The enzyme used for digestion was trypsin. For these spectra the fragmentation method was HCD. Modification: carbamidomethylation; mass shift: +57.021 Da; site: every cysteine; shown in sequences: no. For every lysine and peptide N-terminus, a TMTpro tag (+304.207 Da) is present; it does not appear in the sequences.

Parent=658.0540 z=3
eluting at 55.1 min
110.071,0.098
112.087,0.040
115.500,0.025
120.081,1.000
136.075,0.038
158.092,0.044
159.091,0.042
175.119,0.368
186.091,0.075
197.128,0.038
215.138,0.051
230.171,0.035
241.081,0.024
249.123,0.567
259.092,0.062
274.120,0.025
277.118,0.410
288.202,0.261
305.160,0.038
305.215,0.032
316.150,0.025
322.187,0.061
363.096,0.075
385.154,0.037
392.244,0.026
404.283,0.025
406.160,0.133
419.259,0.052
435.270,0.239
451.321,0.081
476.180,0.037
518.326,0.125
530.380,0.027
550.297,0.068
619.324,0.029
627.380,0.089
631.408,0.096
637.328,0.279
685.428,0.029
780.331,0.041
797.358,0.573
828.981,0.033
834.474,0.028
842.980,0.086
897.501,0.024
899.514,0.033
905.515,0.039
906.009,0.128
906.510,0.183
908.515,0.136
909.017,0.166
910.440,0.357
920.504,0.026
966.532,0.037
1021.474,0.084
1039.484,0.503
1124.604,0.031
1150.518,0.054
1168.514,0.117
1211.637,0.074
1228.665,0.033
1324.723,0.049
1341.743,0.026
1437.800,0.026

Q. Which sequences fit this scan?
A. NVIISSAAERPLEIR
Est. probability: 99%
Other candidates: none

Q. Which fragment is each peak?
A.
112.087  imm R-NH3
158.092  y1-NH3+
175.119  y1+
288.202  y2+
305.215  intact tag
392.244  y6++
419.259  b1+
518.326  b2+
627.380  y5+
631.408  b3+
834.474  b13-NH3++
842.980  b13++
899.514  b14++
966.532  y8-NH3+
1124.604  y10-NH3+
1211.637  y11-NH3+
1228.665  y11+
1324.723  y12-NH3+
1341.743  y12+
1437.800  y13-NH3+

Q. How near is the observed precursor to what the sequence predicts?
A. The error is -1.8 ppm, given a calculated m/z of 658.0552.

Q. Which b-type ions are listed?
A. b1, b2, b3, b13 and b14.

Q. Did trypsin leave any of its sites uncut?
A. There are none.

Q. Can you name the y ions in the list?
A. y1, y2, y5, y6, y11 and y12.